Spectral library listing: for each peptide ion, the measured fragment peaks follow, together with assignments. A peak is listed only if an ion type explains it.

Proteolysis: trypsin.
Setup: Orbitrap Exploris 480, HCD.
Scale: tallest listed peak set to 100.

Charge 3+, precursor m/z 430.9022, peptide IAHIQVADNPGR
110.071 24 imm(H)
157.134 3 a2
158.093 6 y1-NH3
165.100 28 y3 2+
171.113 3 VA internal
175.119 30 y1
181.109 4 AH-CO internal
187.071 5 AD internal
209.104 19 AH internal
215.114 4 y2-NH3
223.156 9 HI-CO internal
230.078 6 DN internal
232.141 17 y2
251.151 11 HI internal
282.169 20 b5 2+
311.182 4 y3-H2O
312.167 28 y3-NH3
322.187 74 b3
329.193 100 y3
331.704 4 b6 2+
379.209 8 HIQ internal
407.277 8 a4
426.209 17 y4-NH3
435.271 34 b4
443.236 79 y4
450.246 19 AHIQ internal
535.336 11 a5
541.237 10 y5-NH3
558.263 78 y5
563.330 85 b5
612.274 11 y6-NH3
629.299 43 y6
645.372 4 b6-NH3
662.398 40 b6
728.370 8 y7
733.436 6 b7
848.464 7 b8
856.427 4 y8
969.510 8 y9
ID confidence: almost certain

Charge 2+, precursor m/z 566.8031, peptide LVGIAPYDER
136.076 8 imm(Y)
141.102 4 AP-CO internal
143.118 13 GI-CO internal
157.134 3 IA-CO internal
158.092 2 y1-NH3
169.097 3 AP internal
171.113 9 GI internal
175.119 15 y1
185.129 3 IA internal
185.165 73 a2
213.160 25 b2
242.150 6 GIA internal
270.182 29 b3
304.162 40 y2
340.156 8 y5 2+
341.219 6 VGIA internal
376.150 3 PYD internal
419.189 2 y3
582.251 4 y4
662.278 7 y5-NH3
679.304 51 y5
733.315 3 y6-NH3
750.341 50 y6
863.426 6 y7
903.422 2 y8-NH3
920.447 100 y8
1019.516 7 y9
ID confidence: almost certain

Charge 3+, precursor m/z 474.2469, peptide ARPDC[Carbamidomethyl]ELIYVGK
129.102 86 y1-H2O
130.086 29 y1-NH3
133.043 14 imm(C(cam))
136.076 83 imm(Y)
147.113 49 y1
186.124 15 y2-H2O
204.134 85 y2
211.119 38 b2-NH3
228.146 22 b2
303.203 48 y3
440.225 55 b4
466.266 68 y4
579.350 57 y5
600.254 39 b5
692.432 19 y6
701.303 36 a6
729.297 100 b6
814.385 17 a7
842.381 37 b7
ID confidence: almost certain

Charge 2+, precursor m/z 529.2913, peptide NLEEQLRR
112.087 15 imm(R-NH3)
175.119 70 y1
200.139 89 a2
211.108 5 b2-NH3
215.139 5 LE-CO internal
228.135 29 b2
243.134 5 LE internal
286.685 20 y4 2+
314.194 6 y2-NH3
351.206 22 y5 2+
357.176 12 b3
415.727 10 y6 2+
416.228 10 y6 2+ 13C
427.278 9 y3-NH3
444.303 5 y3
472.270 15 y7 2+
520.285 9 prec-H2O 2+
520.778 100 prec-NH3 2+
555.335 15 y4-NH3
572.363 7 y4
684.378 33 y5-NH3
701.404 7 y5
813.421 59 y6-NH3
830.446 16 y6
883.463 19 b7
ID confidence: almost certain